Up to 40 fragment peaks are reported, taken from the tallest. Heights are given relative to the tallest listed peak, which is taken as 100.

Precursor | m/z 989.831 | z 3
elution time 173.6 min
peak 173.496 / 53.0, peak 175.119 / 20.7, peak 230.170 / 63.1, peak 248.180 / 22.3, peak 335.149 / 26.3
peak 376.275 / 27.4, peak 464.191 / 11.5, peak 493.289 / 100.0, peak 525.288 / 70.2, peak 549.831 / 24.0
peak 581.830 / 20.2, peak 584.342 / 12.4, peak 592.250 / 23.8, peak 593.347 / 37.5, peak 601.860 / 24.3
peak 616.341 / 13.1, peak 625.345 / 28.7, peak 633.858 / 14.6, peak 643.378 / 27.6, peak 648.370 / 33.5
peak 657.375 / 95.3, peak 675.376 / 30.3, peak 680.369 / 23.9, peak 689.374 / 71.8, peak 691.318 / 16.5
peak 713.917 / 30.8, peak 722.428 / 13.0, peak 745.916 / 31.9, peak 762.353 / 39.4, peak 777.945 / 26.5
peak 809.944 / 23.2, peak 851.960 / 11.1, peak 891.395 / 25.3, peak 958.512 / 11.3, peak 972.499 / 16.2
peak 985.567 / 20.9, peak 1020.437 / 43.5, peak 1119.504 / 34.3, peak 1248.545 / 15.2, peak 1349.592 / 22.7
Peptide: [TMT6plex]-K[TMT6plex]M[Oxidation]EADLSQLQTEVEEAVQEC[Carbamidomethyl]R
Match confidence: 99%
Modified residues: a TMT 6/10/11-plex tag on the N-terminus, a TMT 6/10/11-plex tag on K1, oxidation on M2 and carbamidomethylation on C20 | Formula: C117[13C]8H209N31[15N]2O45S2 | Calculated monoisotopic mass: 2966.4731 Da | Share of listed intensity explained: 52%
Matched peaks: y1 (175.119) | y2 (335.149) | y3 (464.191) | y4 (592.250) | y5 (691.318) | y6 (762.353) | y7 (891.395) | y8 (1020.437) | y9 (1119.504) | y10 (1248.545) | y11 (1349.592) | b5^2 (525.288) | b6^2 (581.830) | b7^2 (625.345) | b8^2 (689.374) | b9^2 (745.916) | b10^2 (809.944) | b5-CH4SO (985.567) | b7-H2O^2 (616.341) | b8-H2O^2 (680.369) | b11-NH3^2 (851.960) | intact tag (230.170)

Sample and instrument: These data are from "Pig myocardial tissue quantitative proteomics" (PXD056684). Sample organism: Sus scrofa domesticus. The sample: strain: Large White; material: myocardial tissue. The enzyme used for digestion was trypsin. Instrument and fragmentation method: Orbitrap Fusion, HCD.